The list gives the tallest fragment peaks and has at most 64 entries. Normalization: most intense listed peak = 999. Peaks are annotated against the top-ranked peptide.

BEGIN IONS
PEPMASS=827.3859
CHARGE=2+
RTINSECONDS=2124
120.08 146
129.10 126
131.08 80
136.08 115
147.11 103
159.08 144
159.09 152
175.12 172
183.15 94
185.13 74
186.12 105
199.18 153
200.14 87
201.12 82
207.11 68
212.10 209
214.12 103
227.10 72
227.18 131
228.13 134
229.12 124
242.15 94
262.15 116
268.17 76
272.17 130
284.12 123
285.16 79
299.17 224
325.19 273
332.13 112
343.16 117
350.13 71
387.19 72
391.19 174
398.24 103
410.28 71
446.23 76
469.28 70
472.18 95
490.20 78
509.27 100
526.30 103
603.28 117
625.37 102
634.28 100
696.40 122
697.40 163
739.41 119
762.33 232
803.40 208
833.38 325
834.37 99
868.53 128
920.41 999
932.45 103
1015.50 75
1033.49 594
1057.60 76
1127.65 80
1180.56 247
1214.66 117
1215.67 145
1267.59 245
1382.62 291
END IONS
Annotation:
175.12,y1
262.15,y2
391.19,y3
634.28,y5
762.33,y6
833.38,y7
920.41,y8
1033.49,y9
1180.56,y10
1267.59,y11
1382.62,y12
159.08,b2
387.19,b4
603.28,b6-H2O
131.08,a2
185.13,AI internal
201.12,LS internal
229.12,ID internal
332.13,DSF-H2O internal
350.13,DSF internal
120.08,immonium F
Call: SAIDSFLSAQQDESR, very high
Molecular formula: C68H108N20O28; Precursor error: -4.2 ppm; Share of listed intensity explained: 47%; Bond coverage: 12 of 14; Protein's organism: Salmonella enterica; Neutral mass: 1652.757 Da

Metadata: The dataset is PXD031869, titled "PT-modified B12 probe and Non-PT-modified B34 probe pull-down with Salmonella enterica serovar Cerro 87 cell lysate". Biological source: Salmonella enterica subsp. enterica serovar Cerro. enzyme=trypsin. Instrument = Q Exactive.